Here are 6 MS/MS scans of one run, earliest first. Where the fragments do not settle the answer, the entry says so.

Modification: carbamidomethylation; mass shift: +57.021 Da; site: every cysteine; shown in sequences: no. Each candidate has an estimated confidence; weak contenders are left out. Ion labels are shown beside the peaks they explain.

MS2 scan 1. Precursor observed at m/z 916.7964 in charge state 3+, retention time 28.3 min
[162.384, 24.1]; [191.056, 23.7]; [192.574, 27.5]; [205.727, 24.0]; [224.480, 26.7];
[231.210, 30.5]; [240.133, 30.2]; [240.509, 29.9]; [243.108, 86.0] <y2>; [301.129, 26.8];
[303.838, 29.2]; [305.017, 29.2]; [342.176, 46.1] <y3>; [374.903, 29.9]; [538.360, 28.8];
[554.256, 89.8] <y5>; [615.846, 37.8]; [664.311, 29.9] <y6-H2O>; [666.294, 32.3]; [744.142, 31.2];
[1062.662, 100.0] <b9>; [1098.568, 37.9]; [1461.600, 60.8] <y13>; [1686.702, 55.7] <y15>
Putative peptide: KIEKPKPIQPQSGYEDDIQPDVHS - 0.60

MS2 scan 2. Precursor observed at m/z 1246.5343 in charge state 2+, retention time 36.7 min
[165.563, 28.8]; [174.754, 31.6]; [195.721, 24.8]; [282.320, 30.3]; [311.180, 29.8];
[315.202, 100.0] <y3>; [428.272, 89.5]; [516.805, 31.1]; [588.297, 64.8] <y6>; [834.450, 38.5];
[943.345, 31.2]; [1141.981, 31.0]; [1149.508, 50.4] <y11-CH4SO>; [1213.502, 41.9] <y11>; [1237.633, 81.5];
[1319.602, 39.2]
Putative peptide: GNFNM(+15.99)SSNQLAVDDFM(+15.99)TSGEPAK - 0.60

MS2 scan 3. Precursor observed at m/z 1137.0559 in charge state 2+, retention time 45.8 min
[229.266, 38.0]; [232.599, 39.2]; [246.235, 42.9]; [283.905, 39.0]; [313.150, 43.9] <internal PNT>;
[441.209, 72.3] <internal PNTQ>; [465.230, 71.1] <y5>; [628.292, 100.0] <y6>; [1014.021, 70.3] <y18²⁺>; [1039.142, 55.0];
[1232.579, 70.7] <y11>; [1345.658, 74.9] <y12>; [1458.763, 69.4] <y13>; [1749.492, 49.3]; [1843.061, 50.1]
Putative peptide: MDPNTQKLIDYINVYSGSSK - 0.90
Modified residues: none; From protein: Glutamine cyclotransferase (Fjoh_4569, A5FB48); Protein's organism: Flavobacterium johnsoniae; Stretches of unproven order: M1-D2, P3-K7, D10-V14, S16-K20

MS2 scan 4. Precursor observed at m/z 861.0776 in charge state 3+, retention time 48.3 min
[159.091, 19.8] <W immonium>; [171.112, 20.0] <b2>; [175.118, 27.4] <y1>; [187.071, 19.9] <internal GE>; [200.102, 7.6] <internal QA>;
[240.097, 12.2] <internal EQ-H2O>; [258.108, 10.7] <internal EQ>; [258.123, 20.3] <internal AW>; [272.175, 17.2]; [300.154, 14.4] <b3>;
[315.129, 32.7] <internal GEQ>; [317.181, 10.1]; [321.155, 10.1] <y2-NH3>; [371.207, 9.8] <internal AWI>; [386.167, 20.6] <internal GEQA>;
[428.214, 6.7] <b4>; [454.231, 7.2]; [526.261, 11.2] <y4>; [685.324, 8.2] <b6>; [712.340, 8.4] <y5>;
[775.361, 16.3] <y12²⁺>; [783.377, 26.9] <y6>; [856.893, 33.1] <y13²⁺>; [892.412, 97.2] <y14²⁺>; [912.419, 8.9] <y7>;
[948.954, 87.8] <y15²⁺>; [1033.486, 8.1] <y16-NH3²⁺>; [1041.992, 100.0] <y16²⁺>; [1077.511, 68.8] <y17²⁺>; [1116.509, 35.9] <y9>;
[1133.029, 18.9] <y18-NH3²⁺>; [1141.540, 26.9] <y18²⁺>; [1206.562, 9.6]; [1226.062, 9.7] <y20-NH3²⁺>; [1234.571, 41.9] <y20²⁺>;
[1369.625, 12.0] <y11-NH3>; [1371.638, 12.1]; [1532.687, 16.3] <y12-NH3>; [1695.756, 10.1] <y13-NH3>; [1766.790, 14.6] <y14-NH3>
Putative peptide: IGEQAWIAYYNRGFEAWTSYR - 0.99
Modified residues: none; From protein: RagB/SusD domain protein (Fjoh_0404, A5FMX2); Protein's organism: Flavobacterium johnsoniae; Stretches of unproven order: Y10-R12, G13-F14, T18-Y20

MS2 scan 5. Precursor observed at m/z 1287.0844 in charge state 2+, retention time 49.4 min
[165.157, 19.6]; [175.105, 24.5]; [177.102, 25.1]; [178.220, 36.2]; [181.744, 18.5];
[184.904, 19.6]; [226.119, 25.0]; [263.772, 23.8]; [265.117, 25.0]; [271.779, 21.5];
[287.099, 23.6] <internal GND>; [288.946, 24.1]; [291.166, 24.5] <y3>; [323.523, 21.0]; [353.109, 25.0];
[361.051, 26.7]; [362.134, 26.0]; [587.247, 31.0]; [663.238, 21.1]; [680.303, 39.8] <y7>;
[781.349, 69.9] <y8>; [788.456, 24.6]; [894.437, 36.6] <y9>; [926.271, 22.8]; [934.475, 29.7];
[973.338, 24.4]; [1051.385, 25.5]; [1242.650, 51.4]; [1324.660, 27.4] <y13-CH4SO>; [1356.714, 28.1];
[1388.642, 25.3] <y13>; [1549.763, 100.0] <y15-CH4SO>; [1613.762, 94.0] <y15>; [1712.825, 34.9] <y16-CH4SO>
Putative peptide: VGNDTYFYPQSFM(+15.99)ILTGSNMSGK - 0.90
Modified residues: oxidation on M13; From protein: DNA mismatch repair protein MutS domain protein (Fjoh_2709, A5FGE2); Protein's organism: Flavobacterium johnsoniae; Stretches of unproven order: V1-Y8, P9-Q10, S11-I14, G17-M20, S21-K23

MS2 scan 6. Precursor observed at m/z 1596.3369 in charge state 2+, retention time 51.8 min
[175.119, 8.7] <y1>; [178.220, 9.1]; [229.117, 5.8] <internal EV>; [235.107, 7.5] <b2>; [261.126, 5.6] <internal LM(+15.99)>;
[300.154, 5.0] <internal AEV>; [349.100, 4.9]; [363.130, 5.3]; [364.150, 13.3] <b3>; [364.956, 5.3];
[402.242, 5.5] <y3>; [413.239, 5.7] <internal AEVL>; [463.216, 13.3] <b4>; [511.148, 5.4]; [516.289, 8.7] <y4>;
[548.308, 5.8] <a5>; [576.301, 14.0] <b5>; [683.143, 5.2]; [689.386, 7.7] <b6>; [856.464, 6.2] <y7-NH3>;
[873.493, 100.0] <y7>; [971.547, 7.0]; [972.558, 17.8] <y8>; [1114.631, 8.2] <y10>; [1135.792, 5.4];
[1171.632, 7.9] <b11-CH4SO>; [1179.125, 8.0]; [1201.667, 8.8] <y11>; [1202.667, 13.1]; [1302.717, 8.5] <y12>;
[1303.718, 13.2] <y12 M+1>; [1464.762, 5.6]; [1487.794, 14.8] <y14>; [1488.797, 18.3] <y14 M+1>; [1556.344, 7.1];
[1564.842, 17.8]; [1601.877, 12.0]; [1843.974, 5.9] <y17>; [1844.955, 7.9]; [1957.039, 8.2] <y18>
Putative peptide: YAEVLLM(+15.99)KAEALNELGQTSAAVPFLNQVR - 0.99
Modified residues: oxidation on M7; From protein: RagB/SusD domain protein (Fjoh_3524, A5FE35); Protein's organism: Flavobacterium johnsoniae; Stretches of unproven order: Y1-A2, M7-A11, N13-L15, G16-Q17, P23-L25, Q27-V28

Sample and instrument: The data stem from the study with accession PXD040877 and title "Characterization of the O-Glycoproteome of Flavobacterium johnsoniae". The sample was taken from Flavobacterium johnsoniae UW101. Experimental condition: strain: UW101; extract: SDS-PAGE gel bands, trypsin digest. Enzyme: trypsin. Data acquired on Orbitrap Fusion Lumos.